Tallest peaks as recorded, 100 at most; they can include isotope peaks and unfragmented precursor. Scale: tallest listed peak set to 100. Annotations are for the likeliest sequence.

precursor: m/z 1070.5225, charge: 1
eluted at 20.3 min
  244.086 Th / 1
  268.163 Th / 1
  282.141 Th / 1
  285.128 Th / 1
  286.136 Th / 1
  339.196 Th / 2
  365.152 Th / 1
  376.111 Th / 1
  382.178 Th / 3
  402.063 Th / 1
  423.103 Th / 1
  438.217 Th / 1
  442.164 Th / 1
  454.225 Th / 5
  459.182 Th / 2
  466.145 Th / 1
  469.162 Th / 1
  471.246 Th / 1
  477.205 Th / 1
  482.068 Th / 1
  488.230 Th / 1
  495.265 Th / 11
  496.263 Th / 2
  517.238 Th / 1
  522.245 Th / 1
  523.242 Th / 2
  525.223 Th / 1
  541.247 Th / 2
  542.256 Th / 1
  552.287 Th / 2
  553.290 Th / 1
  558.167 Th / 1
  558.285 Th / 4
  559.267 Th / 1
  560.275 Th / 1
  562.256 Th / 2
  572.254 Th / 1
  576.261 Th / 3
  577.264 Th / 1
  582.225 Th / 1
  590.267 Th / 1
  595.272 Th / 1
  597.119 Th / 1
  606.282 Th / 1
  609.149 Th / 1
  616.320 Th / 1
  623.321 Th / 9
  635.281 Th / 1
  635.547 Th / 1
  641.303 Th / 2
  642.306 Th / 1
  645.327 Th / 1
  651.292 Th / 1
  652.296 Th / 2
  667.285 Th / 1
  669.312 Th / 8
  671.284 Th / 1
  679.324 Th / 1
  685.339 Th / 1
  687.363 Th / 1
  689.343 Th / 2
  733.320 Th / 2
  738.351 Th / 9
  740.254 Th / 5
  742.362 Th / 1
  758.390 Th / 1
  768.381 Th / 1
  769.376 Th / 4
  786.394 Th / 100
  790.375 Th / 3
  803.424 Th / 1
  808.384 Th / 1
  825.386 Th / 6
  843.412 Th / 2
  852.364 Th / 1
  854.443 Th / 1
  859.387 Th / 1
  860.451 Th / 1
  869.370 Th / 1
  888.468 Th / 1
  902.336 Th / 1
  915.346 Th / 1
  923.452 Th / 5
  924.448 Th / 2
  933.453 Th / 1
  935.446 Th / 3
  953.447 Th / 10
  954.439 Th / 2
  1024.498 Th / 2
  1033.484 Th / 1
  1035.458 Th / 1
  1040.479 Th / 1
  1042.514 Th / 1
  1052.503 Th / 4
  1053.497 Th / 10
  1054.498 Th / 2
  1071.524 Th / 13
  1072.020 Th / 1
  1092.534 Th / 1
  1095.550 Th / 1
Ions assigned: y6 = 576.26; y7 = 689.34; y8 = 786.39; y9 = 923.45; b2 = 285.13; b3 = 382.18; b4 = 495.27; b5 = 552.29; b6 = 623.32; b7 = 738.35; b8 = 825.39; b9 = 953.45; y8-H2O = 768.38; y8-NH3 = 769.38; b9-H2O = 935.45; p-H2O = 1052.50; p-NH3 = 1053.50; internal PLG = 268.16; internal PLGA = 339.20; internal PLGAD = 454.23; b4 iso1 = 496.26; b5 iso1 = 553.29; y6 iso1 = 577.26; y9 iso1 = 924.45; b9 iso1 = 954.44; p-NH3 iso1 = 1054.50
First choice: FHPLGADSQV
Estimated confidence: secure
PTMs: none
Chemical formula: C48H71N13O15
Bonds covered: 9 of 9

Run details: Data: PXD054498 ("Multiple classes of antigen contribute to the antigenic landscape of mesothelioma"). Source species: Homo sapiens. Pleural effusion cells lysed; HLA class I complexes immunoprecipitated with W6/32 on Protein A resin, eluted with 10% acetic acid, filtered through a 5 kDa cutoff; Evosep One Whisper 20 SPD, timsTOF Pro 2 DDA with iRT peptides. Note that the peptides were measured with no protease digestion. Mass spectrometer: Bruker Daltonics timsTOF series.